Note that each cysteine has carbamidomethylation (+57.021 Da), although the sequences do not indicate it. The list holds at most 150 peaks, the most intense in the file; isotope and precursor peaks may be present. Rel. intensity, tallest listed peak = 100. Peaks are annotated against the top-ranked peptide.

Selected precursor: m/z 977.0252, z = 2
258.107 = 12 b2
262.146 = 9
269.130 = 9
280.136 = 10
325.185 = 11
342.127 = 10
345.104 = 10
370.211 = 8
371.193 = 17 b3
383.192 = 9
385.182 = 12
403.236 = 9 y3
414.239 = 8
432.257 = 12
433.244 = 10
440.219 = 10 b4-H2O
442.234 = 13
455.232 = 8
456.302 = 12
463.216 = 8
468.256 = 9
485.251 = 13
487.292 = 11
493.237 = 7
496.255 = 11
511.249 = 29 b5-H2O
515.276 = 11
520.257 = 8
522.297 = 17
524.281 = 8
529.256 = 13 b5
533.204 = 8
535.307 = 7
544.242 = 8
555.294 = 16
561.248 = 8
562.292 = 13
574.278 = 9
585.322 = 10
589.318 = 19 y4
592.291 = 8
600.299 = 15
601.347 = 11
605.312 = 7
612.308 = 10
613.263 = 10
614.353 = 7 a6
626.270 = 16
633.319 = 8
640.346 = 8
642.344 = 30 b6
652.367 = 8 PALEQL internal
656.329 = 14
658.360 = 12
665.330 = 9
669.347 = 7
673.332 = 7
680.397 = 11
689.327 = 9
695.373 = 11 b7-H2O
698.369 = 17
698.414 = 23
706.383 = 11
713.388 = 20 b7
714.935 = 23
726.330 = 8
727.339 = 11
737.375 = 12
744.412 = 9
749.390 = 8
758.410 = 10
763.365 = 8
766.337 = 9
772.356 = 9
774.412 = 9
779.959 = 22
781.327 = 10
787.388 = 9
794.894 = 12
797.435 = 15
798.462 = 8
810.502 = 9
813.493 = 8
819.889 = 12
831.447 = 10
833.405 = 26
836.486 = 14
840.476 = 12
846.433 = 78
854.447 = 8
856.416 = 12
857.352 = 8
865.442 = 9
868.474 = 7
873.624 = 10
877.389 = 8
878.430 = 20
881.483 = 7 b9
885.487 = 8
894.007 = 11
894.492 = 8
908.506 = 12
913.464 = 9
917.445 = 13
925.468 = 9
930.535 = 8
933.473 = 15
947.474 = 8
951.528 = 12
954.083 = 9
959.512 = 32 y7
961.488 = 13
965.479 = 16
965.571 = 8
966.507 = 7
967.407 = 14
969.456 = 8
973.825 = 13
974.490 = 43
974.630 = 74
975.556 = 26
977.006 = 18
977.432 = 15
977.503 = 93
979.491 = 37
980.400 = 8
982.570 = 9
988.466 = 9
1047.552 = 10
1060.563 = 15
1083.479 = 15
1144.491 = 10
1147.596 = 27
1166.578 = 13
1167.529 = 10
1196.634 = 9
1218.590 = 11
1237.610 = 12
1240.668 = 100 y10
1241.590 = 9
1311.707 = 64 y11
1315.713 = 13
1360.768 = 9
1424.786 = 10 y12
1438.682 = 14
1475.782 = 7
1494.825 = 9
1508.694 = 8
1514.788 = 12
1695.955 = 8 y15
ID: EQLSAIAPALEQLWQQK
Estimated confidence: 99%
Modifications: none
Calculated monoisotopic mass: 1952.0367 Da
Precursor mass error: -0.4 ppm
Matched intensity: 19%
Cleavages seen: 9 of 16
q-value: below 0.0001
Measured neutral mass: 1952.036 Da

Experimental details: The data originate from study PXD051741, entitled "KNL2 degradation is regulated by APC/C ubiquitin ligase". Source species: Arabidopsis thaliana. Sample conditions: extract: IgG bead affinity purification, in-gel tryptic digest. The protease used was trypsin. The experiment used maXis as its mass spectrometer.